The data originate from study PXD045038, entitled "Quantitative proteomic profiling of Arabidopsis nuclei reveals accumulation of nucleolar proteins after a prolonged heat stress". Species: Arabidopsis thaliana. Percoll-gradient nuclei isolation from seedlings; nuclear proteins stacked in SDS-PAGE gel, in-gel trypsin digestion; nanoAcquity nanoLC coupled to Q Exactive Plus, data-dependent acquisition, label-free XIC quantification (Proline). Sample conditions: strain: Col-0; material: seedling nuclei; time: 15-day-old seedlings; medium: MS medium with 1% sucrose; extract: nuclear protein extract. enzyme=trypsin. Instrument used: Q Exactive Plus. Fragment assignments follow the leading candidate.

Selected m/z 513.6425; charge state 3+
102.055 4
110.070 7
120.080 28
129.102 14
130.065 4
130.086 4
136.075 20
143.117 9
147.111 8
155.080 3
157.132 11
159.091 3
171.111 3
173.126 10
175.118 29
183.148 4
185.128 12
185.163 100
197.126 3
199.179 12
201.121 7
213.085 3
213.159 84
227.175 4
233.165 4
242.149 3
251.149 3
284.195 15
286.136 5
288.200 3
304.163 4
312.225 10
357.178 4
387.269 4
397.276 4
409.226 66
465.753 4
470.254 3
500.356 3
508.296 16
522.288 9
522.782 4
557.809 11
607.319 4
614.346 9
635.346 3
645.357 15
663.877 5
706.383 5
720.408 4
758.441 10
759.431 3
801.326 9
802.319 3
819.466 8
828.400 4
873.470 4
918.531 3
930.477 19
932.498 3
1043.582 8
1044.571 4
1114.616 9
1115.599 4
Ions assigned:
y1 +R: 175.118
y3 +PH: 409.226
y4 +V: 508.296
y5 +H: 645.357
y6 +L: 758.441
y7 +D: 873.470
y8 +G: 930.477
y8²⁺: 465.753
y9 +L: 1043.582
y9²⁺: 522.288
y10 +A: 1114.616
y10²⁺: 557.809
y11²⁺ +L: 614.346
y12²⁺ +V: 663.877
b2 +VL: 213.159
b3 +V: 312.225
a2: 185.163
LG-CO internal: 143.117
LA-CO internal: 157.132
LG internal: 171.111
LA internal: 185.128
VP internal: 197.126
ALG internal: 242.149
LH internal: 251.149
VLA internal: 284.195
ALGD internal: 357.178
LVLA internal: 397.276
imm H: 110.070
Peptide matches: {"VLVLALGDLHVPHR": "99%"}
Mods: none; Elemental formula: C71H119N21O17; Theoretical neutral mass: 1537.9093 Da; Cleavages seen: 11 of 13; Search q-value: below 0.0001; Order taken from the database: V1-L2, P12-H13